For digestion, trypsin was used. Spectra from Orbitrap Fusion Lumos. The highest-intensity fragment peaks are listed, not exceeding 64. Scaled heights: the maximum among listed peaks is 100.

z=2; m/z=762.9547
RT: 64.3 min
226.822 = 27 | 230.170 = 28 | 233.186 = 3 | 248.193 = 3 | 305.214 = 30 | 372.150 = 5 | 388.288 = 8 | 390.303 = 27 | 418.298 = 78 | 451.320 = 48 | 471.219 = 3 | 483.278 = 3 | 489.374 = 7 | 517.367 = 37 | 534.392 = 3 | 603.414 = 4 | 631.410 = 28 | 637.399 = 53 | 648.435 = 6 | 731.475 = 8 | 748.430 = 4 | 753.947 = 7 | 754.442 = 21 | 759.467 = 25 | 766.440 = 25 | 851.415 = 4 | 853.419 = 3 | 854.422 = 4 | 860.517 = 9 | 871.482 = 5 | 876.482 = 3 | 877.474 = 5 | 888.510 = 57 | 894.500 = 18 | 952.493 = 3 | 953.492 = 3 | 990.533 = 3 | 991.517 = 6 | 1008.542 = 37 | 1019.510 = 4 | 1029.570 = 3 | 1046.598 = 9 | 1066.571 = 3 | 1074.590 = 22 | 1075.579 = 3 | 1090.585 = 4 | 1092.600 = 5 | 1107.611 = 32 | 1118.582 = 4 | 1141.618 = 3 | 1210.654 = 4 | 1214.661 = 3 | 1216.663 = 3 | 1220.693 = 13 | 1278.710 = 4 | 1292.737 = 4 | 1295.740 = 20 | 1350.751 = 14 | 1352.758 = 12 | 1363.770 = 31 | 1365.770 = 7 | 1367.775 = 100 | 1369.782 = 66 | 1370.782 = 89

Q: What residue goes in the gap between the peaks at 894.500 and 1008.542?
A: Spacing 114.042 -> asparagine (N), residue mass 114.043.

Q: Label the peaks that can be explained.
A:
451.320,y1
637.399,y2
766.440,y3
894.500,y4
1008.542,y5
1107.611,y6
418.298,b1
517.367,b2
631.410,b3
759.467,b4
888.510,b5
1074.590,b6
748.430,y3-H2O
876.482,y4-H2O
877.474,y4-NH3
990.533,y5-H2O
991.517,y5-NH3
1090.585,y6-NH3
871.482,b5-NH3
390.303,a1
489.374,a2
603.414,a3
731.475,a4
860.517,a5
1046.598,a6
753.947,precursor-H2O^2
754.442,precursor-NH3^2
372.150,NQE internal
471.219,VNQE internal
305.214,whole tag

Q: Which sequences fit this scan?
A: (tmtpro)-LVNQEWK(tmtpro)
Certainty: 99%

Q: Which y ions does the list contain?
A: y1, y2, y3, y4, y5 and y6.

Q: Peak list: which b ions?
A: b1, b2, b3, b4, b5 and b6.

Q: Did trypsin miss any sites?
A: No.

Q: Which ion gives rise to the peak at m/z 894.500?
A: The peak at m/z 894.500 belongs to y4, i.e. the last 4 residues (QEWK), charge 1+.